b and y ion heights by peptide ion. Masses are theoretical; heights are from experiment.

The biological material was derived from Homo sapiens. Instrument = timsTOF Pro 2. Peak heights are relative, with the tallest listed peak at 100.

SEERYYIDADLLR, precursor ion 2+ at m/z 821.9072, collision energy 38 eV
346.124[100] <b3>,
401.287[56] <y3>,
587.351[91] <y5>,
1127.500[54] <b9>,
1141.589[18] <y9>,
1242.527[84] <b10>,
1468.695[16] <b12>

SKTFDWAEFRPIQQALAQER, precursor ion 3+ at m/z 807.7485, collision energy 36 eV
317.182[35] <b3>,
432.220[36] <y3>,
464.250[53] <b4>,
503.257[46] <y4>,
577.320[45] <y10^2>,
579.277[49] <b5>,
616.341[10] <y5>,
634.807[32] <b10^2>,
655.370[52] <y11^2>,
687.378[46] <y6>,
728.905[45] <y12^2>,
739.875[25] <b12^2>,
765.357[9] <b6>,
793.426[36] <y13^2>,
803.904[21] <b13^2>,
815.437[25] <y7>,
828.944[50] <y14^2>,
903.452[22] <b15^2>,
921.984[21] <y15^2>,
943.496[10] <y8>,
965.436[28] <b8>,
979.498[55] <y16^2>,
995.513[25] <b17^2>,
1053.032[51] <y17^2>,
1103.556[100] <y18^2>,
1153.632[27] <y10>

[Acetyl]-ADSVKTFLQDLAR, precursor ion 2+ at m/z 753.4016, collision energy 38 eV
316.114[33] <b3>,
359.240[52] <y3>,
415.182[61] <b4>,
543.277[36] <b5>,
602.326[100] <y5>,
644.325[70] <b6>,
715.410[82] <y6>,
862.478[76] <y7>,
904.477[33] <b8>,
963.526[86] <y8>,
1091.621[38] <y9>,
1147.563[74] <b10>,
1190.689[76] <y10>,
1260.647[41] <b11>,
1392.748[58] <y12>

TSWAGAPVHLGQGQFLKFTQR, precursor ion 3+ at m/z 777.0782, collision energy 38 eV
375.166[29] <b3>,
396.740[96] <y6^2>,
404.225[67] <y3>,
446.203[27] <b4>,
551.294[43] <y4>,
655.354[26] <y11^2>,
679.389[36] <y5>,
711.896[12] <y12^2>,
769.381[12] <b15^2>,
780.426[37] <y13^2>,
792.473[12] <y6>,
878.486[54] <y15^2>,
914.005[51] <y16^2>,
939.541[26] <y7>,
942.516[57] <y17^2>,
963.505[12] <b18^2>,
978.034[100] <y18^2>,
1124.621[13] <y9>,
1252.680[12] <y10>,
1309.701[27] <y11>,
1422.785[13] <y12>,
1559.844[14] <y13>

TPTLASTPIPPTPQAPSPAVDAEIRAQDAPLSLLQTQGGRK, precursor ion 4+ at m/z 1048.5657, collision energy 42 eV
413.239[26] <b4>,
417.257[19] <y4>,
444.257[25] <y8^2>,
484.277[36] <b5>,
545.315[11] <y5>,
571.309[12] <b6>,
649.383[30] <y12^2>,
672.356[100] <b7>,
769.409[28] <b8>,
774.422[30] <y7>,
882.493[72] <b9>,
1041.077[24] <y19^2>,
1076.595[66] <y20^2>,
1177.646[37] <b12>,
1267.688[63] <y24^2>,
1311.204[47] <y25^2>,
1359.730[58] <y26^2>,
1368.796[24] <y13>,
1395.249[26] <y27^2>,
1402.758[11] <b14>,
1473.795[29] <b15>,
1507.805[49] <y29^2>,
1558.328[47] <y30^2>,
1655.381[11] <y32^2>

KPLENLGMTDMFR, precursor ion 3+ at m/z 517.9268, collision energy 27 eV
322.187[19] <y2>,
339.239[25] <b3>,
453.228[99] <y3>,
468.282[26] <b4>,
492.763[18] <b9^2>,
568.255[89] <y4>,
582.325[44] <b5>,
669.302[100] <y5>,
695.409[9] <b6>,
752.430[50] <b7>,
800.343[19] <y6>,
857.364[37] <y7>,
883.471[10] <b8>,
984.518[10] <b9>

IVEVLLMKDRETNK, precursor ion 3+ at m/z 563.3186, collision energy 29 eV
213.160[32] <b2>,
261.156[7] <y2>,
342.202[55] <b3>,
441.271[17] <b4>,
445.738[20] <y7^2>,
491.246[27] <y4>,
511.258[29] <y8^2>,
567.800[18] <y9^2>,
624.342[19] <y10^2>,
673.877[63] <y11^2>,
738.398[100] <y12^2>,
762.374[30] <y6>,
787.932[29] <y13^2>,
890.469[22] <y7>,
1021.510[28] <y8>,
1134.594[29] <y9>,
1247.678[19] <y10>

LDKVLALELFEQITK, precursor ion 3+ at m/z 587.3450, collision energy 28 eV
248.160[100] <y2>,
361.245[47] <y3>,
383.211[26] <y6^2>,
489.303[12] <y4>,
498.310[68] <b9^2>,
569.366[24] <b5>,
618.346[72] <y5>,
640.403[14] <b6>,
753.487[88] <b7>,
765.414[46] <y6>,
766.458[34] <y13^2>,
878.498[82] <y7>,
882.529[49] <b8>,
995.614[47] <b9>,
1007.541[49] <y8>

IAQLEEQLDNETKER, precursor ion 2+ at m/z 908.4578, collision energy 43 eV
304.162[20] <y2>,
313.187[100] <b3>,
426.271[40] <b4>,
432.257[50] <y3>,
533.304[69] <y4>,
555.314[62] <b5>,
662.347[35] <y5>,
684.356[53] <b6>,
776.390[58] <y6>,
812.415[10] <b7>,
891.417[48] <y7>,
1004.501[41] <y8>,
1040.526[11] <b9>,
1132.559[30] <y9>,
1261.602[9] <y10>,
1390.645[9] <y11>,
1503.729[10] <y12>

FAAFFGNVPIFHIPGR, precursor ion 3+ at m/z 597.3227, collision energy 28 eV
290.150[57] <b3>,
329.193[58] <y3>,
363.706[30] <y6^2>,
442.277[49] <y4>,
468.774[54] <y8^2>,
575.330[45] <y10^2>,
579.336[39] <y5>,
584.287[37] <b5>,
603.841[59] <y11^2>,
677.375[27] <y12^2>,
726.405[41] <y6>,
750.909[83] <y13^2>,
786.428[21] <y14^2>,
821.946[52] <y15^2>,
839.489[19] <y7>,
854.420[21] <b8>,
936.541[100] <y8>,
1206.674[26] <y11>

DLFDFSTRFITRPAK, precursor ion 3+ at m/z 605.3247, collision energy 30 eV
229.118[63] <b2>,
376.187[6] <b3>,
416.756[24] <y7^2>,
494.806[25] <y8^2>,
545.330[13] <y9^2>,
572.352[10] <y5>,
588.846[43] <y10^2>,
662.380[27] <y11^2>,
719.894[100] <y12^2>,
725.314[20] <b6>,
793.428[43] <y13^2>